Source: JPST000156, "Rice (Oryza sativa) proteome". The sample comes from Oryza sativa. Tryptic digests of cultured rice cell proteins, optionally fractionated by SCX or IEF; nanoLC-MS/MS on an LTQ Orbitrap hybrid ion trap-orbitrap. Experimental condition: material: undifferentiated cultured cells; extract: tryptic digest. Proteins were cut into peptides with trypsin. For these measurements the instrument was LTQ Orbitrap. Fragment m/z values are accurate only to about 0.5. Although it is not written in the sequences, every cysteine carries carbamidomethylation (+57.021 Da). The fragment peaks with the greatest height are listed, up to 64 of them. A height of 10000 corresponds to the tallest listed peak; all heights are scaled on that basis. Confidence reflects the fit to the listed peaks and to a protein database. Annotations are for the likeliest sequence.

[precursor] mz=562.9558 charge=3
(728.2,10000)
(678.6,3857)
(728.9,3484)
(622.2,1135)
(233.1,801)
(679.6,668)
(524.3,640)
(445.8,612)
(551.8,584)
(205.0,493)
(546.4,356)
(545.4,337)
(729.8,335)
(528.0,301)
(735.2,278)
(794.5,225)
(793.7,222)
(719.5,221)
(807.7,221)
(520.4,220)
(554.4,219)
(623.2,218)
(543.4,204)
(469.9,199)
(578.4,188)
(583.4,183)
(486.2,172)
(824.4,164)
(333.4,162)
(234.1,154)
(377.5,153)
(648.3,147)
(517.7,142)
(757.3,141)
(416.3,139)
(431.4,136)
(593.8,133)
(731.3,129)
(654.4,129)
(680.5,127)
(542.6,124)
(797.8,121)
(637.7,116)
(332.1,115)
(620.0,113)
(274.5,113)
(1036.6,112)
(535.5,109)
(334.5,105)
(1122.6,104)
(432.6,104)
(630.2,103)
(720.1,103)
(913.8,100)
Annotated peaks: y11++ 622.2, y12++ 678.6, y13++ 728.2, y14++ 793.7, b2+ 233.1, y4-NH3+ 524.3, a2+ 205.0
Peptide: TMVLSDTGIDLAHWK, probability 0.99
PTMs: none
Theoretical neutral mass: 1685.8447 Da
Error: +0.5 ppm
Backbone bonds with an ion: 4 of 14
Residues whose order the peaks leave open: S5-K15